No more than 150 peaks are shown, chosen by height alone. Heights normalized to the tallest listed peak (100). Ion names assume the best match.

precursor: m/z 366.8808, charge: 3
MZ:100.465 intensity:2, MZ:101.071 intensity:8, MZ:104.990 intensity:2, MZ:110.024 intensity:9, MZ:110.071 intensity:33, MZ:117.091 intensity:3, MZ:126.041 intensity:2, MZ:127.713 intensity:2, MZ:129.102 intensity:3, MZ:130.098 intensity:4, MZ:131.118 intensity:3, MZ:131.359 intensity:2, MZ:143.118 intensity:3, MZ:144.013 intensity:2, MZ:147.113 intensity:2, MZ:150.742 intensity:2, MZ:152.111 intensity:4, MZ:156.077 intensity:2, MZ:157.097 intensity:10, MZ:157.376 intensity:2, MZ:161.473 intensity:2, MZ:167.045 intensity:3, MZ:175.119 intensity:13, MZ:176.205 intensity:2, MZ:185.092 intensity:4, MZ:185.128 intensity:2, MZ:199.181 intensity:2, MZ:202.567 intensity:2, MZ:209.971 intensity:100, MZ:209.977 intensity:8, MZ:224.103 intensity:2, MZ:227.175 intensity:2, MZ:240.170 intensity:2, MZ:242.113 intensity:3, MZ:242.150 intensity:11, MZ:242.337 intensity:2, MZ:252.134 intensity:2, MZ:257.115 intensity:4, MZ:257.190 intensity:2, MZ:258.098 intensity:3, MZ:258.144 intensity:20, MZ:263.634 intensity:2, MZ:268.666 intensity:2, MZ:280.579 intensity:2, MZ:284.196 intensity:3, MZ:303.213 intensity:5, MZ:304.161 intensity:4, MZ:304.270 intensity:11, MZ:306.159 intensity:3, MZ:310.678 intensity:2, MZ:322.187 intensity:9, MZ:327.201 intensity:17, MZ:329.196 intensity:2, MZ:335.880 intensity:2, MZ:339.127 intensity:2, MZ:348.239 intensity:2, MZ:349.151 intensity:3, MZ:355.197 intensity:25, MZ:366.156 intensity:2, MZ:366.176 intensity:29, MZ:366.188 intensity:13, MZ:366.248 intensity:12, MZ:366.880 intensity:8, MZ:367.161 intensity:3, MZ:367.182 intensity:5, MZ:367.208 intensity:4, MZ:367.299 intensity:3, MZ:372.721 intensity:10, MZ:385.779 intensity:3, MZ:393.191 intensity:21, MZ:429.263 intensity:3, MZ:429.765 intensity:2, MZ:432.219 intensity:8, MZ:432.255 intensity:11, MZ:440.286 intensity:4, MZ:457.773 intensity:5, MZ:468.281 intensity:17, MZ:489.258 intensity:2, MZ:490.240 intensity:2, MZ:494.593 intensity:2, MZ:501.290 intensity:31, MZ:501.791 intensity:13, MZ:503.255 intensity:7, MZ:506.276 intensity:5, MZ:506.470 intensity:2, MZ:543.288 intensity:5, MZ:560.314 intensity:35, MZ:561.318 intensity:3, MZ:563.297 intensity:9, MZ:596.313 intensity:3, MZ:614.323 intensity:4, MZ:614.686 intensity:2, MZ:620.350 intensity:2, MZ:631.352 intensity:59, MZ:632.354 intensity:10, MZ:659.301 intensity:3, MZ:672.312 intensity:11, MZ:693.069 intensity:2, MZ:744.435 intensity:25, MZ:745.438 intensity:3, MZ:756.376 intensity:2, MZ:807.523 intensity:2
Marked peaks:
- 101.071: immonium Q
- 129.102: y1-18
- 147.113: y1
- 152.111: y2(2+)
- 157.097: a2
- 185.092: b2
- 224.103: b3-18
- 242.113: b3
- 258.144: int. SGL
- 284.196: int. GLL
- 303.213: y2
- 327.201: a4
- 355.197: b4
- 366.880: p(3+)
- 372.721: y6(2+)
- 429.263: y7(2+)
- 429.765: y7(2+) 13C
- 432.255: y3
- 440.286: a5
- 457.773: y8(2+)
- 468.281: b5
- 501.290: y9(2+)
- 501.791: y9(2+) 13C
- 543.288: y4-17
- 560.314: y4
- 561.318: y4 13C
- 614.323: y5-17
- 631.352: y5
- 632.354: y5 13C
- 744.435: y6
- 745.438: y6 13C
Sequence: PSGLLAQERK (secure)
Modified residues: none
Elemental formula: C47H83N15O15
Explained intensity: 45%
Cleavages seen: 9 of 9
Source protein: Thyroid hormone receptor-associated protein 3 (THRAP3, Q9Y2W1)
Location: 583-592
Species: Homo sapiens
Residues whose order the peaks leave open: none

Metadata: The sample is from Homo sapiens. Recorded for this sample: strain: U2OS; material: cells; extract: SUMO-modified peptides enriched; method: Q Exactive HF, fractionated; fraction: fraction 5. The peptides result from digestion with trypsin. Fragmentation = HCD.